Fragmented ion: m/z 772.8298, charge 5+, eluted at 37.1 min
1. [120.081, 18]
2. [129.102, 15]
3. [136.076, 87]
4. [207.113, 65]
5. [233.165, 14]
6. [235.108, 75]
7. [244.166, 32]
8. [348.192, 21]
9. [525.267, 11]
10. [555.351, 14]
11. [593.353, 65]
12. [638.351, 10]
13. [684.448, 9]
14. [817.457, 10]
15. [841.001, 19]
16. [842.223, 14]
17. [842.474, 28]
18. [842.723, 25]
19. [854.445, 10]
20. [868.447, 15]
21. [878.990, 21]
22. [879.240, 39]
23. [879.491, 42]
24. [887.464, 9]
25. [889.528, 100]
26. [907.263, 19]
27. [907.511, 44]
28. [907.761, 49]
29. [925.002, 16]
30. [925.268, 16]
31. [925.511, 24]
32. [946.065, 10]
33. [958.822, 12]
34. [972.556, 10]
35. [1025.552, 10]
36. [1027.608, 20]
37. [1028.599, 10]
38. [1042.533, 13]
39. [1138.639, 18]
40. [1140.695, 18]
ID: YALFTGEYPWRKEGTGILPGDAALIIDTKKPTLPK, 90%
Chemical formula: C181H283N43O50
Theoretical neutral mass: 3859.0924 Da
Matched intensity: 55%
From protein: Sulfatase (Amuc_0121, B2ULS2)
Ion assignments: immonium F = 120.081, y1-H2O = 129.102, immonium Y = 136.076, a2 = 207.113, b2 = 235.108, y2 = 244.166, b3 = 348.192, int(PGDAAL) = 525.267, y5 = 555.351, y17^3 = 593.353, y16^2 = 841.001, y17^2 = 889.528, y18^2 = 946.065, y27^3 = 972.556, y9 = 1027.608, y10 = 1140.695

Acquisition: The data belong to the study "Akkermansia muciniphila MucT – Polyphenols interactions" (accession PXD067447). organism=Akkermansia muciniphila ATCC BAA-835. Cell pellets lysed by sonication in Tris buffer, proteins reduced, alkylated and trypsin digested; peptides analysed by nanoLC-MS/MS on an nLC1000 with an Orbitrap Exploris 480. Sample details: strain: MucT (ATCC BAA-835); material: cells; medium: basal medium; treatment: vehicle control; time: 21 h. Enzymatic digestion was performed using trypsin. Precursors were fragmented using HCD; instrument: Orbitrap Exploris 480.